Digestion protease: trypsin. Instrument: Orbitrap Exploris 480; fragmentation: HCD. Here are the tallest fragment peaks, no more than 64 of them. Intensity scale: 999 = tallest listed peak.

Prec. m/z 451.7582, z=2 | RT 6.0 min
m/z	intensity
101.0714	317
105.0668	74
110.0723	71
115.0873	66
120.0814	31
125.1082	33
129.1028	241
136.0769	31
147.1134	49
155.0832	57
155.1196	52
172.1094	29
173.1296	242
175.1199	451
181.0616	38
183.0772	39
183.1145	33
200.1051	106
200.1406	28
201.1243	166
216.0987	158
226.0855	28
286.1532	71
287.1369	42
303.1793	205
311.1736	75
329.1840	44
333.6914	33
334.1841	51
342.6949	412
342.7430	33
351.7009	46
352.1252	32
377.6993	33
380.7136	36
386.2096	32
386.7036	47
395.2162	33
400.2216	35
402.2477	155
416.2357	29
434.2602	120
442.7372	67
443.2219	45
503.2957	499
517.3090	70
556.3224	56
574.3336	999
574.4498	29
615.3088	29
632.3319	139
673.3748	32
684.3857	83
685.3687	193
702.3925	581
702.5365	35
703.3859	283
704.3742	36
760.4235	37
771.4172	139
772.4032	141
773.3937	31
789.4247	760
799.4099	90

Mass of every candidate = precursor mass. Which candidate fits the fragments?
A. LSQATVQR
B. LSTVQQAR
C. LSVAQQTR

It is A, LSQATVQR.

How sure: very strong
Peak assignments:
immonium Q	101.07
internal-QA-CO	172.11
a2	173.13
y1	175.12
b2-H2O	183.11
internal-QA	200.11
b2	201.12
internal-SQ	216.10
y2-NH3	286.15
internal-SQA	287.14
y2	303.18
b3-H2O	311.17
b3	329.18
y6-H2O^2	342.69
y6^2	351.70
y7-H2O^2	386.21
y7-NH3^2	386.70
y7^2	395.22
b4	400.22
y3	402.25
y4	503.30
y5-H2O	556.32
y5	574.33
y6-H2O	684.39
y6-NH3	685.37
y6	702.39
y7-H2O	771.42
y7-NH3	772.40
y7	789.42